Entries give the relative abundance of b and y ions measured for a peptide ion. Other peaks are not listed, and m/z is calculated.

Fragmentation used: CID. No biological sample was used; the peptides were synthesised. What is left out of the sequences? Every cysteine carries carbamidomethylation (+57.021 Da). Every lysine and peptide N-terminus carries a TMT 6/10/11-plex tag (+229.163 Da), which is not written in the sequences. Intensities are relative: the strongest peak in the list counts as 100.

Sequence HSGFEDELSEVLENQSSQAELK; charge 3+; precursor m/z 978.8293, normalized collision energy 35
* 367.229 [2] = b1+
* 376.276 [49] = y1+
* 452.769 [1] = y6++
* 516.235 [1] = b7++
* 560.314 [2] = y8++
* 572.777 [13] = b8++
* 616.293 [1] = b9++
* 617.335 [9] = y9++
* 658.351 [2] = b4+
* 680.815 [2] = b10++
* 681.857 [61] = y10++
* 738.399 [7] = y11++
* 787.394 [53] = b5+
* 817.498 [3] = y5+
* 852.454 [99] = y13++
* 895.970 [3] = y14++
* 902.421 [2] = b6+
* 908.434 [34] = b14++
* 952.512 [7] = y15++
* 991.562 [67] = y7+
* 1015.979 [36] = b16++
* 1017.034 [37] = y16++
* 1031.463 [8] = b7+
* 1059.495 [15] = b17++
* 1074.547 [2] = y17++
* 1119.621 [20] = y8+
* 1123.524 [44] = b18++
* 1139.068 [2] = y18++
* 1144.547 [18] = b8+
* 1159.043 [64] = b19++
* 1212.603 [3] = y19++
* 1223.564 [77] = b20++
* 1231.579 [8] = b9+
* 1233.664 [40] = y9+
* 1241.113 [2] = y20++
* 1280.106 [100] = b21++
* 1284.629 [3] = y21++
* 1360.622 [16] = b10+
* 1362.706 [25] = y10+
* 1459.690 [29] = b11+
* 1475.790 [16] = y11+
* 1572.774 [15] = b12+
* 1574.859 [4] = y12+
* 1701.817 [12] = b13+
* 1703.901 [2] = y13+
* 1815.860 [3] = b14+

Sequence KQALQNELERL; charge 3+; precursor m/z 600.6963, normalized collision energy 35
* 288.203 [11] = y2+
* 294.218 [11] = b1++
* 358.247 [16] = b2++
* 393.766 [32] = b3++
* 417.246 [5] = y3+
* 450.308 [26] = b4++
* 514.337 [42] = b5++
* 530.330 [26] = y4+
* 571.358 [32] = b6++
* 587.428 [11] = b1+
* 635.880 [100] = b7++
* 659.372 [5] = y5+
* 692.422 [42] = b8++
* 756.943 [53] = b9++
* 773.415 [16] = y6+
* 786.524 [16] = b3+
* 901.474 [16] = y7+
* 1014.558 [11] = y8+

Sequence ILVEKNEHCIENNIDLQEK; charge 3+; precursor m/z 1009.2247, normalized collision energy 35
* 343.254 [10] = b1+
* 373.734 [5] = y4++
* 376.276 [48] = y1+
* 456.338 [19] = b2+
* 505.318 [14] = y2+
* 544.811 [5] = y7++
* 555.407 [14] = b3+
* 578.379 [14] = b6++
* 633.377 [19] = y3+
* 642.900 [19] = b7++
* 684.449 [19] = b4+
* 711.429 [57] = b8++
* 746.461 [81] = y4+
* 791.445 [43] = b9++
* 802.911 [19] = y11++
* 847.987 [24] = b10++
* 861.488 [48] = y5+
* 871.441 [29] = y12++
* 912.508 [67] = b11++
* 935.962 [24] = y13++
* 969.530 [100] = b12++
* 974.572 [29] = y6+
* 992.983 [24] = y14++
* 1026.551 [57] = b13++
* 1041.707 [5] = b5+
* 1083.093 [33] = b14++
* 1088.615 [19] = y7+
* 1140.607 [100] = b15++
* 1155.750 [10] = b6+
* 1171.612 [14] = y15++
* 1197.149 [24] = b16++
* 1202.658 [29] = y8+
* 1236.134 [10] = y16++
* 1261.178 [48] = b17++
* 1284.793 [14] = b7+
* 1285.668 [24] = y17++
* 1325.699 [19] = b18++
* 1331.700 [19] = y9+
* 1342.210 [10] = y18++
* 1421.852 [10] = b8+
* 1444.785 [14] = y10+
* 1604.815 [5] = y11+

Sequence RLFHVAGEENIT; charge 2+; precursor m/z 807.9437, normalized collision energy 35
* 386.271 [2] = b1+
* 477.298 [3] = b6++
* 505.809 [3] = b7++
* 570.330 [13] = b8++
* 605.278 [1] = y5+
* 615.312 [1] = y11++
* 634.851 [17] = b9++
* 646.424 [6] = b3+
* 691.873 [100] = b10++
* 733.336 [4] = y7+
* 748.415 [30] = b11++
* 783.483 [7] = b4+
* 882.551 [7] = b5+
* 953.588 [5] = b6+
* 969.464 [3] = y9+
* 1139.652 [2] = b8+
* 1229.616 [1] = y11+
* 1268.695 [1] = b9+
* 1382.738 [1] = b10+

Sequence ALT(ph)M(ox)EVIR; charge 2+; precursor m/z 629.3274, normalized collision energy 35
* 175.119 [1] = y1+
* 288.203 [24] = y2+
* 301.207 [11] = b1+
* 387.271 [46] = y3+
* 414.291 [15] = b2+
* 422.685 [5] = y6++
* 516.314 [33] = y4+
* 595.305 [18] = b3+
* 663.349 [100] = y5+
* 742.341 [5] = b4+
* 844.363 [3] = y6+
* 871.383 [22] = b5+
* 957.448 [7] = y7+
* 970.452 [31] = b6+
* 1083.536 [28] = b7+

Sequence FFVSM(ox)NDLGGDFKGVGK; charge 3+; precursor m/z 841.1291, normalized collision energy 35
* 377.239 [7] = b1+
* 433.297 [7] = y2+
* 524.307 [7] = b2+
* 547.360 [100] = y6++
* 589.387 [14] = y4+
* 623.375 [14] = b3+
* 661.895 [7] = y9++
* 718.437 [86] = y10++
* 950.006 [14] = y14++
* 967.000 [14] = b13++
* 999.540 [7] = y15++
* 1073.074 [14] = y16++
* 1086.513 [14] = b7+
* 1428.667 [7] = b11+

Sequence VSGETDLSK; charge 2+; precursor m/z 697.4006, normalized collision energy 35
* 329.239 [19] = b1+
* 376.276 [16] = y1+
* 416.271 [11] = b2+
* 463.308 [21] = y2+
* 473.292 [5] = b3+
* 533.285 [1] = y8++
* 576.392 [100] = y3+
* 602.335 [25] = b4+
* 691.419 [5] = y4+
* 703.382 [3] = b5+
* 792.466 [22] = y5+
* 818.409 [90] = b6+
* 921.509 [6] = y6+
* 931.493 [11] = b7+
* 978.531 [14] = y7+
* 1018.525 [10] = b8+
* 1065.562 [53] = y8+

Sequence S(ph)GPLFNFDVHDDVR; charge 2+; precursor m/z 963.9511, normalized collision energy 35
* 274.187 [13] = y2+
* 389.214 [21] = y3+
* 397.169 [17] = b1+
* 428.201 [3] = y7++
* 454.190 [4] = b2+
* 501.736 [4] = y8++
* 504.241 [8] = y4+
* 558.757 [8] = y9++
* 632.291 [3] = y10++
* 641.300 [22] = y5+
* 664.327 [7] = b4+
* 688.833 [7] = y11++
* 712.334 [6] = b10++
* 737.360 [10] = y12++
* 740.369 [100] = y6+
* 765.870 [10] = y13++
* 769.848 [5] = b11++
* 811.395 [16] = b5+
* 827.361 [16] = b12++
* 855.396 [23] = y7+
* 876.895 [14] = b13++
* 925.438 [23] = b6+
* 1002.464 [16] = y8+
* 1072.507 [14] = b7+
* 1116.507 [23] = y9+
* 1187.534 [59] = b8+
* 1263.575 [12] = y10+
* 1286.602 [15] = b9+
* 1423.661 [6] = b10+
* 1473.712 [12] = y12+
* 1530.734 [33] = y13+
* 1538.688 [19] = b11+
* 1653.715 [36] = b12+
* 1752.783 [5] = b13+